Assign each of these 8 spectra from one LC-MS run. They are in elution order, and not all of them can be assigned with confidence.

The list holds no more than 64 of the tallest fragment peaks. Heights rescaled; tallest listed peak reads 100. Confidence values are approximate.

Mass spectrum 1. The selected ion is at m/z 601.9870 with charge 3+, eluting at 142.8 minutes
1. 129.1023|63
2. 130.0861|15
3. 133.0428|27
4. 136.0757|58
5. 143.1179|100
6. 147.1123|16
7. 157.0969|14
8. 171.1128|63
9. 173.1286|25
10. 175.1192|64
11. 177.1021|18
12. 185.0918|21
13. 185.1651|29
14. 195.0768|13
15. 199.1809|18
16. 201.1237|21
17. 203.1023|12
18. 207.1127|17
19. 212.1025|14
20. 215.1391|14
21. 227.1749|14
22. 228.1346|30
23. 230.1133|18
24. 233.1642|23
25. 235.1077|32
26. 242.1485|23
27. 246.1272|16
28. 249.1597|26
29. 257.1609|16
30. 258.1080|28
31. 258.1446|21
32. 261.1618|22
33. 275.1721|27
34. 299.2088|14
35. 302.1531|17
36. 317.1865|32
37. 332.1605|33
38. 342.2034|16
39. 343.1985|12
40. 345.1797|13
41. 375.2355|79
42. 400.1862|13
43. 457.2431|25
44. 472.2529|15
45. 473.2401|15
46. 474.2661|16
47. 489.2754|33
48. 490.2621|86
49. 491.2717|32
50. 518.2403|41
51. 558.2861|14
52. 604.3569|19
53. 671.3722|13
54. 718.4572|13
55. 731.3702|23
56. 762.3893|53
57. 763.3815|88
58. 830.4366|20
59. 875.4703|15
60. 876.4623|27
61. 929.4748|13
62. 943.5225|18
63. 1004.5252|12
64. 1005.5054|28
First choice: AVATQSLQELC(cam)INSIR with an M+1 precursor (prob. 0.75); else AVATQSLQELC(cam)IN(deam)SIR (prob. 0.25)
Ion assignments for the leading candidate: imm(C(cam)) at 133.0428; a2 at 143.1179; b2 at 171.1128; y1 at 175.1192; b3 at 242.1485; b4 at 343.1985; y3 at 375.2355; internal-QSLQ at 457.2431; y4-NH3 at 472.2529; y4 at 489.2754; b6 at 558.2861; b7 at 671.3722; y6 at 762.3893; y7 at 875.4703; y8 at 1004.5252

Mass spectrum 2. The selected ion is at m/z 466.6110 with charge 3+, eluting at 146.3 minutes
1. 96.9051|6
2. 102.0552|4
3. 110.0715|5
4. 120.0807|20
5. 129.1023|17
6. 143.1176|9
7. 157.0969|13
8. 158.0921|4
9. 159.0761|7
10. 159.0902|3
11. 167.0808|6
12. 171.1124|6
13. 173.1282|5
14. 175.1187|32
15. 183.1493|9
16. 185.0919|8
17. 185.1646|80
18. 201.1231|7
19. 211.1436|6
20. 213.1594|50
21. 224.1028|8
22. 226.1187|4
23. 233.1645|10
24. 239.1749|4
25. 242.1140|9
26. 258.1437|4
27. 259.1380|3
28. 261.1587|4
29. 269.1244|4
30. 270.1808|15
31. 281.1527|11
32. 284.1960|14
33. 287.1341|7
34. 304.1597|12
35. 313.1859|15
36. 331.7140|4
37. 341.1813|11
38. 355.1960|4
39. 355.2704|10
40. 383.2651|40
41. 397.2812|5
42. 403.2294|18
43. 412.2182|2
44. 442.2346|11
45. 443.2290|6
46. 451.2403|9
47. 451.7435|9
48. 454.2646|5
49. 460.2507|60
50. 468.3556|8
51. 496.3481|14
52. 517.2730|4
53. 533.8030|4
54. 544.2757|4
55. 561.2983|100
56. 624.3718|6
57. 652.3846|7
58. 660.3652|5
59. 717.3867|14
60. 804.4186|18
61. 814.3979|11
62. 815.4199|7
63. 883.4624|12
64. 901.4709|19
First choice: IVIGIPSGVTGVER with an M+1 precursor (prob. 0.98)
Modifications: none
Bonds covered: 11 of 13
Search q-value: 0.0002
Ion assignments: imm(E) at 102.0552; internal-GV-CO at 129.1023; internal-IG-CO at 143.1176; internal-GV at 157.0969; y1-NH3 at 158.0921; internal-TG at 159.0761; internal-PS-H2O at 167.0808; internal-IG at 171.1124; internal-VT-CO at 173.1282; y1 at 175.1187; internal-IP-CO at 183.1493; internal-PS at 185.0919; a2 at 185.1646; internal-VT at 201.1231; internal-IP at 211.1436; b2 at 213.1594; internal-PSG-H2O at 224.1028; internal-PSG at 242.1140; internal-GVT at 258.1437; internal-VIG at 270.1808; y5(2+) at 281.1527; internal-IGI at 284.1960; y2-NH3 at 287.1341; y2 at 304.1597; internal-PSGV at 341.1813; internal-GIPS at 355.1960; a4 at 355.2704; b4 at 383.2651; y3 at 403.2294; y4-NH3 at 443.2290; y9(2+) at 451.2403; y9(2+)+i at 451.7435; y4 at 460.2507; a5 at 468.3556; b5 at 496.3481; y5-NH3 at 544.2757; y5 at 561.2983; y6 at 660.3652; y7 at 717.3867; y8 at 804.4186; y9-H2O at 883.4624; y9 at 901.4709

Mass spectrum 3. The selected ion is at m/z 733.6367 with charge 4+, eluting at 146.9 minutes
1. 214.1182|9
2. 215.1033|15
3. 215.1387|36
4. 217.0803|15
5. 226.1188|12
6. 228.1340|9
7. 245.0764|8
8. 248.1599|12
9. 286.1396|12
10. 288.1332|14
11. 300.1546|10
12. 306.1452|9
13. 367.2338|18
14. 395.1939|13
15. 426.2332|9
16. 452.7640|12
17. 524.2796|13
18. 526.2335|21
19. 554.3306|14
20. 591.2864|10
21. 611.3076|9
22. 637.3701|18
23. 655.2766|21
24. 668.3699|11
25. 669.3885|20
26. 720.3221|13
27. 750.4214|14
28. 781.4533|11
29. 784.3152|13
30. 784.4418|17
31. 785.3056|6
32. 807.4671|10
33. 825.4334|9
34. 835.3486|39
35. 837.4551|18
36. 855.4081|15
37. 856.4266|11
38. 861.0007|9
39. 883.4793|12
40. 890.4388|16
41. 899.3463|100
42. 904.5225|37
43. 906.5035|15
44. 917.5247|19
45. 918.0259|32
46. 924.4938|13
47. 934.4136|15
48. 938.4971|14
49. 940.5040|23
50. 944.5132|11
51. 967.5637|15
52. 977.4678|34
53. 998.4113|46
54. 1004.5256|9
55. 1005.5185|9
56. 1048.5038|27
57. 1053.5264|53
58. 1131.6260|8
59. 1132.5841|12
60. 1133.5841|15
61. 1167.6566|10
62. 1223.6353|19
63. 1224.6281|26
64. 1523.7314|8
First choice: LKQEGIDVGLINKPTLNVVDEEMM(ox)TK with an M+1 precursor (prob. 0.75); else LKQEGIDVGLINKPTLNVVDEEM(ox)MTK with an M+1 precursor (prob. 0.05)
Ion assignments for the leading candidate: y2 at 248.1599; internal-GID at 286.1396; internal-EGI at 300.1546; y3 at 395.1939; internal-PTLN at 426.2332; y4 at 526.2335; y5 at 655.2766; b6 at 669.3885; y6-CH4SO at 720.3221; y6 at 784.3152; y7-CH4SO at 835.3486; b8 at 883.4793; y7 at 899.3463; b17(2+) at 917.5247; b17(2+)+i at 918.0259; y8-CH4SO at 934.4136; b9 at 940.5040; y8 at 998.4113

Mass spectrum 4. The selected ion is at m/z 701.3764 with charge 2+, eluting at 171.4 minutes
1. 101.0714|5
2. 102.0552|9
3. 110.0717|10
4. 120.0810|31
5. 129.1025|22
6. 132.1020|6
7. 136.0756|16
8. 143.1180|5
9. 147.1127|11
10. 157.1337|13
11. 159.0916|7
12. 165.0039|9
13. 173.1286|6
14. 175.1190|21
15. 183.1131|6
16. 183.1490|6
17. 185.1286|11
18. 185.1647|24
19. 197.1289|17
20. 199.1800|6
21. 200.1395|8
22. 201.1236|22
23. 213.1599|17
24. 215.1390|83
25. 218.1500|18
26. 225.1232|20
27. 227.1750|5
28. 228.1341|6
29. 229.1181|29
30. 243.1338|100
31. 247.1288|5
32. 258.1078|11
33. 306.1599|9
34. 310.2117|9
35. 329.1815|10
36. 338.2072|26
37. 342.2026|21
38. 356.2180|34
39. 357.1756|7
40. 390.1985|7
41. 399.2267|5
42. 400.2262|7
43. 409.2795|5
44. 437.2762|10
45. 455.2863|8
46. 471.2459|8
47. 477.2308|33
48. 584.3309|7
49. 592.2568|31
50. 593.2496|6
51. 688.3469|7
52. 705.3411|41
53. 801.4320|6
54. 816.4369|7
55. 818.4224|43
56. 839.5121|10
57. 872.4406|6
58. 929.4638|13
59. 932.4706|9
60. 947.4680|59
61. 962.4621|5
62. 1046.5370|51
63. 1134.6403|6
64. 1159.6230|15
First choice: QGDLALSLEDALR with an M+1 precursor (prob. 0.30)
Ion assignments: a1 at 101.0714; imm(E) at 102.0552; y1 at 175.1190

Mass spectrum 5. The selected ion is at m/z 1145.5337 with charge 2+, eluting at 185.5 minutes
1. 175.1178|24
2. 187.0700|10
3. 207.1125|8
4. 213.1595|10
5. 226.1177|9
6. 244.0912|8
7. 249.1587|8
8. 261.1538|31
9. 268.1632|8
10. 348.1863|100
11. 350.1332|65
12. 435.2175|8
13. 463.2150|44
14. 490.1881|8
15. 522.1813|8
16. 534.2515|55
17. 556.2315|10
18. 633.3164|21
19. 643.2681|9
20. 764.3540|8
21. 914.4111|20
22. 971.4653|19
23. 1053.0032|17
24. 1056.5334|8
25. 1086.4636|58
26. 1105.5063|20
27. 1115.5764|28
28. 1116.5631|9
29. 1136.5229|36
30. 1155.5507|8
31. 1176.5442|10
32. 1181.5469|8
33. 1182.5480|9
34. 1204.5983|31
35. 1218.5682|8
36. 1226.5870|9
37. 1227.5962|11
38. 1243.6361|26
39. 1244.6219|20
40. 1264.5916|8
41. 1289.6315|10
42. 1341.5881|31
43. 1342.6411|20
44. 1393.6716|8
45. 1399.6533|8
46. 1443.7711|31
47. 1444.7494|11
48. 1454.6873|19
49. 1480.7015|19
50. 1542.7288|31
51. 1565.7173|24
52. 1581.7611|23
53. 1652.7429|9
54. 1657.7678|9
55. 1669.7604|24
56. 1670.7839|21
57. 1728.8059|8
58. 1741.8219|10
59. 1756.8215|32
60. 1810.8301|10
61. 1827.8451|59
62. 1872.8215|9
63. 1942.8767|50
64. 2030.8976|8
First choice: GEYLSASQLDALQQMVADSNK, carrying a sodium ion in place of a proton (+21.982 Da) at an undetermined site (prob. 0.90)
Ion assignments: b2 at 187.0700; y2 at 261.1538; y3 at 348.1863; b3 at 350.1332; internal-LD(na)AL at 435.2175; b4 at 463.2150; y5 at 534.2515; y6 at 633.3164; y7 at 764.3540; y17(2+) at 914.4111; b10 at 1086.4636; prec-H2O(2+) at 1136.5229; y11 at 1204.5983; y12 at 1341.5881; y13 at 1454.6873; y14-NH3 at 1565.7173; y15-NH3 at 1652.7429; y15 at 1669.7604; a16 at 1728.8059; b16 at 1756.8215; b17-NH3 at 1810.8301; b17 at 1827.8451; b18 at 1942.8767

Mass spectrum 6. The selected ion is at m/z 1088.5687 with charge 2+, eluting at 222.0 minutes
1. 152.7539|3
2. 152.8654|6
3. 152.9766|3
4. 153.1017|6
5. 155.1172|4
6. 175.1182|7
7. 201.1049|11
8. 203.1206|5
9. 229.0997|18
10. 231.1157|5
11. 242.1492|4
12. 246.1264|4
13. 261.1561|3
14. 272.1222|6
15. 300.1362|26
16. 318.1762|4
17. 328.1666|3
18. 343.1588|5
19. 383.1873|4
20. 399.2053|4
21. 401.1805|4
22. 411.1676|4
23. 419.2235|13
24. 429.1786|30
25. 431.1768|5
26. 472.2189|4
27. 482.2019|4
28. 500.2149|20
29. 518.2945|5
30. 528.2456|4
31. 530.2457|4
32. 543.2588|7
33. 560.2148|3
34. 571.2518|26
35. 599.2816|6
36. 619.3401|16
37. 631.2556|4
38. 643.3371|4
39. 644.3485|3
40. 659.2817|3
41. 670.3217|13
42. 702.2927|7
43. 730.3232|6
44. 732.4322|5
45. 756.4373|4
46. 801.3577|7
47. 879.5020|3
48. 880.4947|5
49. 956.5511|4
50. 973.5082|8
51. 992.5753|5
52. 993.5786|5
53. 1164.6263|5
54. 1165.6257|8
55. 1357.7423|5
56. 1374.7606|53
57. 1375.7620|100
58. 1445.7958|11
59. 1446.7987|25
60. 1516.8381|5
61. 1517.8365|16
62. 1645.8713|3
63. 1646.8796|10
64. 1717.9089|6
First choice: VMPMAQ(deam)AAPLGDLFITVTGNK with an M+1 precursor (prob. 0.90)
Modifications: deamidation on Q6
Bonds covered: 15 of 20
Ion assignments: a2 at 203.1206; b2 at 231.1157; y2 at 261.1561; internal-AQ(deam)A at 272.1222; internal-PMA at 300.1362; y3 at 318.1762; b3 at 328.1666; internal-AQ(deam)AA at 343.1588; y4 at 419.2235; internal-PMAQ(deam) at 429.1786; internal-MPMA at 431.1768; internal-PMAQ(deam)A at 500.2149; y5 at 518.2945; b5 at 530.2457; internal-PMAQ(deam)AA at 571.2518; y6 at 619.3401; b6 at 659.2817; b7 at 730.3232; y7 at 732.4322; b8 at 801.3577; y8 at 879.5020; y9 at 992.5753; y9+i at 993.5786; y11 at 1164.6263; y11+i at 1165.6257; y13-NH3 at 1357.7423; y13 at 1374.7606; y13+i at 1375.7620; y14 at 1445.7958; y14+i at 1446.7987; y15 at 1516.8381; y15+i at 1517.8365; y16 at 1645.8713; y16+i at 1646.8796

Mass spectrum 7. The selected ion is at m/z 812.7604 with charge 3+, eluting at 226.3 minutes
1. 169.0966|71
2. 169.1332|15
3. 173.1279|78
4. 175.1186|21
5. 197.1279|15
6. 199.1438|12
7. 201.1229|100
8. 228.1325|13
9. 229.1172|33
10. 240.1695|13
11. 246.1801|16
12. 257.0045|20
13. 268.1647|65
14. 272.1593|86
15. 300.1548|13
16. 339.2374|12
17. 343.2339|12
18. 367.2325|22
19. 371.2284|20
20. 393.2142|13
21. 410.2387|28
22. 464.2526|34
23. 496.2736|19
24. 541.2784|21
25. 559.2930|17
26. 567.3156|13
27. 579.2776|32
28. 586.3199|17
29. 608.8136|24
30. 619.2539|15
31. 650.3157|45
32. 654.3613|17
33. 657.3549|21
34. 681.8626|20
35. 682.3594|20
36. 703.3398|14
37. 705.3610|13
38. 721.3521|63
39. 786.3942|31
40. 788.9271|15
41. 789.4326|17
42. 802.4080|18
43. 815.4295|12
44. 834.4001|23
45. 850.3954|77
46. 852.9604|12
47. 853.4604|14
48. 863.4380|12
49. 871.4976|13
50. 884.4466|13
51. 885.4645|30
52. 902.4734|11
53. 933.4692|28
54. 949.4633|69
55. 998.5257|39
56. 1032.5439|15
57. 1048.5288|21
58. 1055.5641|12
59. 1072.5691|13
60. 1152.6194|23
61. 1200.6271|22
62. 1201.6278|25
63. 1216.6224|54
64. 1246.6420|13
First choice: SIAVGMIETLGFPAVVEAADAM(ox)VK with an M+1 precursor (prob. 0.95)
Modifications: oxidation on M22
Bonds covered: 15 of 23
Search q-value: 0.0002
Ion assignments: internal-PA at 169.0966; a2 at 173.1279; internal-VV at 199.1438; b2 at 201.1229; internal-AVG at 228.1325; internal-VE at 229.1172; y2 at 246.1801; internal-PAV at 268.1647; b3 at 272.1593; internal-VEA at 300.1548; a4 at 343.2339; internal-PAVV at 367.2325; b4 at 371.2284; y3 at 393.2142; b5-H2O at 410.2387; y4 at 464.2526; internal-PAVVE at 496.2736; b6-H2O at 541.2784; b6 at 559.2930; internal-PAVVEA at 567.3156; y5 at 579.2776; y6-CH4SO at 586.3199; y12(2+) at 608.8136; y6 at 650.3157; b7-H2O at 654.3613; y7-CH4SO at 657.3549; y7-H2O at 703.3398; y7 at 721.3521; y8-CH4SO at 786.3942; y8 at 850.3954; b9-H2O at 884.4466; y9-CH4SO at 885.4645; y9 at 949.4633; y10 at 1048.5288; y11-CH4SO at 1055.5641; b11 at 1072.5691; y12-CH4SO at 1152.6194; b12-H2O at 1201.6278; y12 at 1216.6224

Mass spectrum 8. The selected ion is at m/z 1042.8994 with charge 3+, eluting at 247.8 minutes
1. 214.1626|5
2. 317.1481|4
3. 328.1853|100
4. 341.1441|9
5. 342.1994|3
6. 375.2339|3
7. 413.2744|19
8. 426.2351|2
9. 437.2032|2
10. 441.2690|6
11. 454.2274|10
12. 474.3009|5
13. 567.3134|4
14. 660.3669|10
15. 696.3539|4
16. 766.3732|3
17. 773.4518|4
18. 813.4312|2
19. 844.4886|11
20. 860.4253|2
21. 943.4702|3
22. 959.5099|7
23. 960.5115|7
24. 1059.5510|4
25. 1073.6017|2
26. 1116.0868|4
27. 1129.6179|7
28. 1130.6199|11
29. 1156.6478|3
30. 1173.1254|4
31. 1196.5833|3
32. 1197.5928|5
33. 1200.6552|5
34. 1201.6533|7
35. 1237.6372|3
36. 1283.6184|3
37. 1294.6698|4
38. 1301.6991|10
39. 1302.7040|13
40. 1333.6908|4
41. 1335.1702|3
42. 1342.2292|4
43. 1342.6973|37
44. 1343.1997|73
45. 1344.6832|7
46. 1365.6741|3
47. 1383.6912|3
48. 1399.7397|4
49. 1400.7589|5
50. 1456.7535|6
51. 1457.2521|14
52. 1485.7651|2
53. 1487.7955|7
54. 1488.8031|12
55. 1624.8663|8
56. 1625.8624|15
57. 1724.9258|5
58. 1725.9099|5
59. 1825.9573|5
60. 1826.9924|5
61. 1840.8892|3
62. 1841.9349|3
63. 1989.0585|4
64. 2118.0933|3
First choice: IVDIPN(deam)ELIEYTVHSVTAGIDALGEVTVR with an M+2 precursor (prob. 0.80); else IVDIPNELIEYTVHSVTAGIDALGEVTVR with an M+3 precursor (prob. 0.10)
Ion assignments for the leading candidate: b3 at 328.1853; y3 at 375.2339; a4 at 413.2744; b4 at 441.2690; y4 at 474.3009; y6 at 660.3669; y7 at 773.4518; y8 at 844.4886; y9 at 959.5099; y9+i at 960.5115; y11 at 1129.6179; y11+i at 1130.6199; y12 at 1200.6552; y12+i at 1201.6533; b11-NH3 at 1283.6184; y13 at 1301.6991; y13+i at 1302.7040; y25-H2O(2+) at 1333.6908; y25(2+) at 1342.6973; y25(2+)+i at 1343.1997; b12-H2O at 1383.6912; y14 at 1400.7589; y27(2+) at 1456.7535; y27(2+)+i at 1457.2521; y15 at 1487.7955; y15+i at 1488.8031; y16 at 1624.8663; y16+i at 1625.8624

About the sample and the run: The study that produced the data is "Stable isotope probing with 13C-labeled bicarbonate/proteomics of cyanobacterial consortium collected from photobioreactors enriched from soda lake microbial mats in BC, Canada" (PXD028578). Cell pellets lysed in SDT buffer with bead beating and heating; FASP tryptic digestion; nanoLC on 50 cm PepMap C18 column, 260 min gradient, Q Exactive Plus Orbitrap; 13C/12C of peptides by Calis-p. Sample conditions: organism: cyanobacterial consortium (Candidatus Phormidium alkaliphilum with heterotrophic bacteria); material: cell pellet; treatment: 13C-bicarbonate (2% 13C); setting: stirred photobioreactor, 16:8 h light:dark. The protease here was trypsin. Fragmentation = HCD.